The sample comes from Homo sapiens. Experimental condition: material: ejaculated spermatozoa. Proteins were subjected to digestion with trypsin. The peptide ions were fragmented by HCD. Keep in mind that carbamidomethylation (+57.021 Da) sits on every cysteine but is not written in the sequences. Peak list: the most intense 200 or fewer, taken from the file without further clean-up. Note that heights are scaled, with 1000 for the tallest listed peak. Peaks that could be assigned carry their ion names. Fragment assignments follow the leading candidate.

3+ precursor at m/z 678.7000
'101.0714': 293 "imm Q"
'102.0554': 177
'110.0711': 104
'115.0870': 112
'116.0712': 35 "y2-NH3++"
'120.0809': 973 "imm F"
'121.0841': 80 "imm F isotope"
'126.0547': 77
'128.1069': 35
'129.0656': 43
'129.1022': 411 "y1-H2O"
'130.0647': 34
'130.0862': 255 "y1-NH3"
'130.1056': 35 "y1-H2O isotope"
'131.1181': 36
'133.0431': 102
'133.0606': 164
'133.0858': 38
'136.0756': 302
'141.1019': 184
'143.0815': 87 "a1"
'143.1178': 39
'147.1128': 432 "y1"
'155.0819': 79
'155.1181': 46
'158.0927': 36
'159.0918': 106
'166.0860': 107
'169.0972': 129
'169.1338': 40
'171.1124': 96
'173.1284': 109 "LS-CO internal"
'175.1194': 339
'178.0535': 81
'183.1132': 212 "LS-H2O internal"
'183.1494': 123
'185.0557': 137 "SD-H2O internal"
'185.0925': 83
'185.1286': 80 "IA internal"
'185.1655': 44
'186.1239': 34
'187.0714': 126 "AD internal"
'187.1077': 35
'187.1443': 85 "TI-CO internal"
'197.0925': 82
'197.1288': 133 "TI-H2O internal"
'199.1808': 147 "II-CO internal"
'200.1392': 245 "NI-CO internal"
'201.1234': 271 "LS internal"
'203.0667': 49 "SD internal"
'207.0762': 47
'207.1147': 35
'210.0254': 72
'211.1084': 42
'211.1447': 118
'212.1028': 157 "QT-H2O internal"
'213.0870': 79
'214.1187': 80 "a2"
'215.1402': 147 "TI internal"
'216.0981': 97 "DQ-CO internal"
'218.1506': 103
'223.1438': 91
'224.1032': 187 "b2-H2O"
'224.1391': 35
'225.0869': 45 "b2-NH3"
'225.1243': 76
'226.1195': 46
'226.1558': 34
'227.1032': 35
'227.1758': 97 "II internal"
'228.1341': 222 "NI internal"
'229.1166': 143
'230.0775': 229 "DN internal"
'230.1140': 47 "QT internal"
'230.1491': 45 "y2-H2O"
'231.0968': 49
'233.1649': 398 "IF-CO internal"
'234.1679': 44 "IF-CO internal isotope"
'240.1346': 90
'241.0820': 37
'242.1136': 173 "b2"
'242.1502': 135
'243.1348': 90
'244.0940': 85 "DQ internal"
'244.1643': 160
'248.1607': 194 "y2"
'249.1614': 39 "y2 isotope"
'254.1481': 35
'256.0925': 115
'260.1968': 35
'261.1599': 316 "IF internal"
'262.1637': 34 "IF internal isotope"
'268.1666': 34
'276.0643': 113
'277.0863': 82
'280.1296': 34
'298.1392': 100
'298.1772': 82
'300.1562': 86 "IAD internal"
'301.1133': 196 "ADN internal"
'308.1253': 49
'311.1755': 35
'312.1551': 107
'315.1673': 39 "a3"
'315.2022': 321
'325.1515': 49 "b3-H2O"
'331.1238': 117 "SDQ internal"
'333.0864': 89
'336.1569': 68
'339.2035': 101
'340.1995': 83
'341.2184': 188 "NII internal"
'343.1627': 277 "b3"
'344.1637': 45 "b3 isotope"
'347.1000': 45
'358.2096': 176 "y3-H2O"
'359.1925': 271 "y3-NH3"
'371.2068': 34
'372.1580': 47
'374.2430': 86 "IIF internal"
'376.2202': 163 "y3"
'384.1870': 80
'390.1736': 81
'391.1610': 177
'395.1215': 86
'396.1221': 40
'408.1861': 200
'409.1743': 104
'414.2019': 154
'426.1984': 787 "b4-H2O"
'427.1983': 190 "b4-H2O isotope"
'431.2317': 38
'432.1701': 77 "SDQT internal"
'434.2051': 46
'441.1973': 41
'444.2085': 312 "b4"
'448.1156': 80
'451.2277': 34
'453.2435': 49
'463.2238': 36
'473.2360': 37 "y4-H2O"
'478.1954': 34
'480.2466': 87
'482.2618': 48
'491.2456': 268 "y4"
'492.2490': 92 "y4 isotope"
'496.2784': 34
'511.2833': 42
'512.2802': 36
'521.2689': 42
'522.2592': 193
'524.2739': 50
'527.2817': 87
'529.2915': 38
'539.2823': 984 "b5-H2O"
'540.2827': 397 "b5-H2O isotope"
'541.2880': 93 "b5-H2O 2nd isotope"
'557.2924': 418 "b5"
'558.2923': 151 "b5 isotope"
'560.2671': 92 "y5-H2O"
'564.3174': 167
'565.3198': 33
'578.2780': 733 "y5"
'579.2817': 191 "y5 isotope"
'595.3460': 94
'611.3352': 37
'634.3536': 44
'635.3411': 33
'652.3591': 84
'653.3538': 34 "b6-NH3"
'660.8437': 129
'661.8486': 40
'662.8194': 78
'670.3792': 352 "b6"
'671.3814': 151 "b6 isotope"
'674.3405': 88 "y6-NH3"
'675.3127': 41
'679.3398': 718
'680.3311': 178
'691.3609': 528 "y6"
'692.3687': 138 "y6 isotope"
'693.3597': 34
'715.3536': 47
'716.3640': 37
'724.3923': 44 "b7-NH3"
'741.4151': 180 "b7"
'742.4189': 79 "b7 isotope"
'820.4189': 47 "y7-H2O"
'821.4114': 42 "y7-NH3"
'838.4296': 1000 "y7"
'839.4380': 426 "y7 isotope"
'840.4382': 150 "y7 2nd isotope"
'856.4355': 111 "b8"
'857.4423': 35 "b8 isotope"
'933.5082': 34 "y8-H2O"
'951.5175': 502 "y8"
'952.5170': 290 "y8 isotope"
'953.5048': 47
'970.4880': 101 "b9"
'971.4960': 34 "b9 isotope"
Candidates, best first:
1. (ac)-QATTIIADNIIFLSDQTK | 0.99
Modified residues: acetylation on the N-terminus; Chemical formula: C90H148N22O31; Theoretical neutral mass: 2033.0681 Da; Matched intensity: 64%; Bond coverage: 16 of 17; From protein: Single-stranded DNA-binding protein, mitochondrial (SSBP1, Q04837); Position in protein: 128-145; Neutral mass: 2033.078 Da; Order taken from the database: Q1-A2